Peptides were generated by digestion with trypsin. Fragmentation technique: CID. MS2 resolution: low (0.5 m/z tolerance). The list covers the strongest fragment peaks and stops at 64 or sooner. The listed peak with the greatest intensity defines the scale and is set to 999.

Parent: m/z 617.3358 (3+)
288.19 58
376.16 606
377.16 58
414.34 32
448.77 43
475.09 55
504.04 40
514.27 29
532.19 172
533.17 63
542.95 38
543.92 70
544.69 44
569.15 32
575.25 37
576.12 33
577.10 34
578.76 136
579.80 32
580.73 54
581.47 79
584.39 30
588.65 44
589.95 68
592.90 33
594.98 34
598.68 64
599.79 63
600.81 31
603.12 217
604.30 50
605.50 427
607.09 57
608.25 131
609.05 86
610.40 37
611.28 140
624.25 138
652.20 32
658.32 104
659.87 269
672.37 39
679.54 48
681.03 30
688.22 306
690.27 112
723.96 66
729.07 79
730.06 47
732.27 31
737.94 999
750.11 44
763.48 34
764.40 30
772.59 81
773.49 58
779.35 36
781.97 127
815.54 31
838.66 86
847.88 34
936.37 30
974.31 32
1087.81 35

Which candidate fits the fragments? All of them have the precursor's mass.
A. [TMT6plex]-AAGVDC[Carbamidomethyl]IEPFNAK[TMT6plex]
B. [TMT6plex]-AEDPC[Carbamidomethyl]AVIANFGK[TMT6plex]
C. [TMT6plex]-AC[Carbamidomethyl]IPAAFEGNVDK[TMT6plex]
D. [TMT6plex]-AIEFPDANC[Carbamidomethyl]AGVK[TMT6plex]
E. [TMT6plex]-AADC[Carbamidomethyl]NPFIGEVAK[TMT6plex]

D - [TMT6plex]-AIEFPDANC[Carbamidomethyl]AGVK[TMT6plex]. Matched b and y ions by option: 2 for A, 2 for B, 2 for C, 10 for D and 2 for E.

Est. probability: 0.99
What each peak is: 376.16 is y1+, 377.16 is y1+ 13C, 514.27 is y3-H2O+, 532.19 is y3+ or y8++, 580.73 is y9++, 603.12 is y4+, 604.30 is y4+ 13C, 611.28 is parent-H2O+++, 624.25 is b9++, 659.87 is b10++, 688.22 is b11++, 690.27 is b4+, 737.94 is b12++